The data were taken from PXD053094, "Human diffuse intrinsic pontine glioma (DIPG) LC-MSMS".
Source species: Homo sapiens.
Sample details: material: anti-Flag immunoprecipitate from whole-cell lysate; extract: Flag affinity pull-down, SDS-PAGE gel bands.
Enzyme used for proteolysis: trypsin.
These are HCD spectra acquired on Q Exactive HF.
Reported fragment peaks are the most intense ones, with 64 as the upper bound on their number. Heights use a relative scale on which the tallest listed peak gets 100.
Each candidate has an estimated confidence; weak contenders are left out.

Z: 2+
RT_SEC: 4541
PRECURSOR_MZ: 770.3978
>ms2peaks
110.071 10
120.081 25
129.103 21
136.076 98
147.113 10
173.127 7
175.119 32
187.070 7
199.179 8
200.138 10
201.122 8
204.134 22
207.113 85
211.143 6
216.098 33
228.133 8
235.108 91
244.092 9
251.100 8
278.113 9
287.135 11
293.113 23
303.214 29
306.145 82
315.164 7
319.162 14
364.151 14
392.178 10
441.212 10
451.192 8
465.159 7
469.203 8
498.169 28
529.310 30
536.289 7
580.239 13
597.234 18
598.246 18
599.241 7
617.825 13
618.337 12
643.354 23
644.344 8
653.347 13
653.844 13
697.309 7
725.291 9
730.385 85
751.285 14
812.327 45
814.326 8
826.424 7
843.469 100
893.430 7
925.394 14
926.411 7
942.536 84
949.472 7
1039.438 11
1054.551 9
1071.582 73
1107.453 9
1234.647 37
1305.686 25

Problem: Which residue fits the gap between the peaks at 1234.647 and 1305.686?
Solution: Peak-to-peak difference 71.039; matches alanine (A), residue mass 71.037.

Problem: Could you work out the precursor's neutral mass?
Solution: Neutral mass = 2 × (m/z − 1.00728) = 1538.781 Da.

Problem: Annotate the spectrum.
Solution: y1 = 175.119 | y2 = 303.214 | y4 = 529.310 | y5 = 643.354 | y6 = 730.385 | y7 = 843.469 | y8 = 942.536 | y9 = 1071.582 | y9^2+ = 536.289 | y10 = 1234.647 | y10^2+ = 617.825 | y11 = 1305.686 | y11^2+ = 653.347 | b2 = 235.108 | b3 = 306.145 | b4 = 469.203 | b5 = 598.246 | y9-17 = 1054.551 | y11-18^2+ = 644.344 | b4-18 = 451.192 | b5-18 = 580.239 | a2 = 207.113 | a4 = 441.212 | internal-LS-28 = 173.127 | internal-LS = 201.122 | internal-YE = 293.113 | internal-LSN = 315.164 | internal-AYE = 364.151 | immonium F = 120.081 | immonium Y = 136.076 | y11^2+ iso1 = 653.844

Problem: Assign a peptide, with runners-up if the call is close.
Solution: SFAYEVLSNPEKR - 99%

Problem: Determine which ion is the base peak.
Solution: What appears at m/z 843.469 is y7, namely the last 7 residues (LSNPEKR), charge 1+.

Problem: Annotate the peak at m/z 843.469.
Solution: The ion at m/z 843.469 is y7, corresponding to the last 7 residues (LSNPEKR), charge 1+.

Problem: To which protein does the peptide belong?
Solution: DnaJ homolog subfamily A member 2 (DNAJA2, O60884), residues 51 to 63.

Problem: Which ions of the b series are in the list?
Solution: b2, b3, b4 and b5.